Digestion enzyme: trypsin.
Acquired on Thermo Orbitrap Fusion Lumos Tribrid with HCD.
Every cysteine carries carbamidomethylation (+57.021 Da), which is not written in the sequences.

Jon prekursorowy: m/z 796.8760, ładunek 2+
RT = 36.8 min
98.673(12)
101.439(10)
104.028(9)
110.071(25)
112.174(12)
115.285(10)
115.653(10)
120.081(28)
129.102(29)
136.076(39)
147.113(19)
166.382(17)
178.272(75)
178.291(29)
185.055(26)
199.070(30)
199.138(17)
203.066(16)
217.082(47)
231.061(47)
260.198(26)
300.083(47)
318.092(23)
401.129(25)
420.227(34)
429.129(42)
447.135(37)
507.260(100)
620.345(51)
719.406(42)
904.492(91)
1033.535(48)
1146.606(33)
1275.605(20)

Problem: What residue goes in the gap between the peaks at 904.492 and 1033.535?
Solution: Observed difference: 129.043. Matching residue: glutamate (E). Residue mass: 129.043.

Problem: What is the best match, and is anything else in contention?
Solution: DDSELEGQVISCLK
Assignment confidence: very strong, 99%
Alternative assignments: none

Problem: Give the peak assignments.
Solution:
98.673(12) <none>
101.439(10) <none>
104.028(9) <none>
110.071(25) <none>
112.174(12) <none>
115.285(10) <none>
115.653(10) <none>
120.081(28) <none>
129.102(29) <y1-H2O>
136.076(39) <none>
147.113(19) <y1>
166.382(17) <none>
178.272(75) <none>
178.291(29) <none>
185.055(26) <none>
199.070(30) <internal SE-H2O>
199.138(17) <none>
203.066(16) <a2>
217.082(47) <internal SE>
231.061(47) <b2>
260.198(26) <y2>
300.083(47) <b3-H2O>
318.092(23) <b3>
401.129(25) <none>
420.227(34) <y3>
429.129(42) <b4-H2O>
447.135(37) <b4>
507.260(100) <y4>
620.345(51) <y5>
719.406(42) <y6>
904.492(91) <y8>
1033.535(48) <y9>
1146.606(33) <none>
1275.605(20) <none>